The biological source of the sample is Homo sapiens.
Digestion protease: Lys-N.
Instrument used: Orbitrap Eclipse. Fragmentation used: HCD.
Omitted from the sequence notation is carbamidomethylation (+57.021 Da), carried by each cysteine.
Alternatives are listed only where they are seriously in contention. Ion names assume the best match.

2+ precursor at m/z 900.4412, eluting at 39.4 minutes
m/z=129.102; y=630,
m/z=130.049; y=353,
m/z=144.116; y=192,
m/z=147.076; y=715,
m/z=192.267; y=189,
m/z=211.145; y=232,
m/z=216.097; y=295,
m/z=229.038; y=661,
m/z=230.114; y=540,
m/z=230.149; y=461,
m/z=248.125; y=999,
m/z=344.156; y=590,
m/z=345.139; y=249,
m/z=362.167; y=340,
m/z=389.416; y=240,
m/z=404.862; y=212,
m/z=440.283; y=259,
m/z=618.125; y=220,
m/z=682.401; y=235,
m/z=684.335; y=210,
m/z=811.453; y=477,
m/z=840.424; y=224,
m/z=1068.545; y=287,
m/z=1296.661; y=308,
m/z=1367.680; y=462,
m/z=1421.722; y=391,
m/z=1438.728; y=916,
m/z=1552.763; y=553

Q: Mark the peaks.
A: 147.076 = y1 | 248.125 = y2 | 362.167 = y3 | 230.149 = b2 | 440.283 = b4 | 682.401 = b6 | 811.453 = b7 | 1068.545 = b9 | 1296.661 = b11 | 1367.680 = b12 | 684.335 = b12++ | 1438.728 = b13 | 1552.763 = b14 | 130.049 = y1-NH3 | 230.114 = y2-H2O | 344.156 = y3-H2O | 345.139 = y3-NH3 | 211.145 = int(PI) | 216.097 = int(NT)

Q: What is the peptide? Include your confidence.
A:
* KTPIIEEEQNNAANTQ - very high

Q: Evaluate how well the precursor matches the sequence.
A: Theory gives m/z 900.4421; the error is then -1.0 ppm.